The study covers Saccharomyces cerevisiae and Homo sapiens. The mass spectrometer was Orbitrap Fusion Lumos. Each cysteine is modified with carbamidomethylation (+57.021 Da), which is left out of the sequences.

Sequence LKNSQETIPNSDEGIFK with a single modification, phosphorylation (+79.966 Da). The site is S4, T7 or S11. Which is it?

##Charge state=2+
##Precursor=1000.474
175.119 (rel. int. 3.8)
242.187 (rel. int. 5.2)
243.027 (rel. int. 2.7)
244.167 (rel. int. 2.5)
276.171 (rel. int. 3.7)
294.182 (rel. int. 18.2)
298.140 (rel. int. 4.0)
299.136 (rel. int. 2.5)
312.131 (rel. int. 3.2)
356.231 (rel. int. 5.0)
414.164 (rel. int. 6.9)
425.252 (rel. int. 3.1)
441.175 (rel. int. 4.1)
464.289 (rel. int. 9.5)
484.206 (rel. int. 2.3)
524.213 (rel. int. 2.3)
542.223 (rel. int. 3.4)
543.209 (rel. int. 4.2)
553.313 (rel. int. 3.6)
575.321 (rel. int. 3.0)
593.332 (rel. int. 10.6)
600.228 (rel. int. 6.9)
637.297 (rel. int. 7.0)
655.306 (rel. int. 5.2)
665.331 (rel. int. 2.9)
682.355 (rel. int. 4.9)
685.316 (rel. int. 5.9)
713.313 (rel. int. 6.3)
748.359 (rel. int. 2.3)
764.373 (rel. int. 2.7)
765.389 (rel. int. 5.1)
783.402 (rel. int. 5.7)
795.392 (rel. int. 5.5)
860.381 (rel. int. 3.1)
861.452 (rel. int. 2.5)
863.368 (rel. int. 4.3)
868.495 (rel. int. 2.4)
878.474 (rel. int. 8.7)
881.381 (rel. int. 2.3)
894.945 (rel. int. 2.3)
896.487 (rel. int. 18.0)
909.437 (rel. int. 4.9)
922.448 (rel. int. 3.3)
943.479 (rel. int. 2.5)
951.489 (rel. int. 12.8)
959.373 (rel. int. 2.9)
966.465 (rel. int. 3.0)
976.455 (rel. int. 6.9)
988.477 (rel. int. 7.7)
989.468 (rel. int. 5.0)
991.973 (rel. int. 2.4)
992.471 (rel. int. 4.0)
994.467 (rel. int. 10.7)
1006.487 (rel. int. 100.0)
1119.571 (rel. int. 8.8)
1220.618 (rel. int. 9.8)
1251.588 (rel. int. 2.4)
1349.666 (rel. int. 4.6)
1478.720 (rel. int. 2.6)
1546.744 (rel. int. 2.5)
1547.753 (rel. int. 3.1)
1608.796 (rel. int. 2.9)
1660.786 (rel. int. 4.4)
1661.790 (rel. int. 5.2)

S4 accounts for y11 at 1220.618 and y12 at 1349.666, which T7 cannot do. Compatible with b8 at 994.467, y9 at 1006.487 and y11 at 1220.618: S4. Not compatible: S11. The residue carrying it is S4: LKNS(+79.97)QETIPNSDEGIFK.

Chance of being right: 0.99
Fragment ions:
242.187  b2
276.171  y2-H2O
294.182  y2
299.136  PNS internal
356.231  b3
414.164  PNSD internal
425.252  b4-H3PO4
464.289  y4
543.209  PNSDE internal
553.313  b5-H3PO4
575.321  y5-H2O
593.332  y5
600.228  PNSDEG internal
682.355  b6-H3PO4
748.359  b14-H3PO4++
783.402  b7-H3PO4
795.392  y7
863.368  b7-H2O
881.381  b7
894.945  y16-H3PO4++
896.487  b8-H3PO4
909.437  y8
951.489  precursor-H3PO4++
966.465  a8
976.455  b8-H2O
988.477  y9-H2O
989.468  y9-NH3
994.467  b8
1006.487  y9
1119.571  y10
1220.618  y11
1349.666  y12
1546.744  y14-H3PO4
1547.753  y14-H3PO4 iso1
1608.796  b15-H3PO4
1660.786  y15-H3PO4
1661.790  y15-H3PO4 iso1